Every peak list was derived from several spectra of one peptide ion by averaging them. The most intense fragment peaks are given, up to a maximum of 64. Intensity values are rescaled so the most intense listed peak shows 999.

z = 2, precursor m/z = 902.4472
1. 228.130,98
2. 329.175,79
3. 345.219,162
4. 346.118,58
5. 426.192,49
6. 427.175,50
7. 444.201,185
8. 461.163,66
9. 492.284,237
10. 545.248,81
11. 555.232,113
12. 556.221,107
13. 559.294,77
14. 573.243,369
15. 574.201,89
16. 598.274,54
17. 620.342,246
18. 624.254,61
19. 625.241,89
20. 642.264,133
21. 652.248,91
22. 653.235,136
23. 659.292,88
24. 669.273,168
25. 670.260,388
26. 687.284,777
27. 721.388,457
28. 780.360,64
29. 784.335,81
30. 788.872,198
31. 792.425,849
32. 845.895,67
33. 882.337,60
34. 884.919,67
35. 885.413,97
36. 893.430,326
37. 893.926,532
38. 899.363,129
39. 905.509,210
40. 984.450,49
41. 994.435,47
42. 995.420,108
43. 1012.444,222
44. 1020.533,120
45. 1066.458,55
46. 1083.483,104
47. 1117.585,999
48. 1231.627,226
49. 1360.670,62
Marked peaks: 345.219 y3 +GIR | 492.284 y4 +F | 620.342 y5 +Q | 721.388 y6 +T | 792.425 y7 +A | 905.509 y8 +I | 1020.533 y9 +D | 1117.585 y10 +P | 559.294 y10++ | 1231.627 y11 +N | 1360.670 y12 +E | 788.872 y14++ +TD | 845.895 y15++ +N | 228.130 b2 +LN | 329.175 b3 +T | 444.201 b4 +D | 573.243 b5 +E | 687.284 b6 +N | 784.335 b7 +P | 899.363 b8 +D | 1012.444 b9 +I | 1083.483 b10 +A | 780.360 y14-NH3++ | 426.192 b4-H2O | 427.175 b4-NH3 | 555.232 b5-H2O | 556.221 b5-NH3 | 669.273 b6-H2O | 670.260 b6-NH3 | 882.337 b8-NH3 | 994.435 b9-H2O | 995.420 b9-NH3 | 1066.458 b10-NH3 | 545.248 a5 | 659.292 a6 | 984.450 a9 | 893.430 p-H2O++ | 893.926 p-NH3++ | 346.118 TDE internal
Likeliest peptide: LNTDENPDIATQFGIR (0.99)
Mods: none | Chemical formula: C77H122N22O28 | Monoisotopic mass: 1802.8799 Da | Backbone bonds with an ion: 13 of 15

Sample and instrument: Organism of origin: Zea mays. The experiment used CID for fragmentation.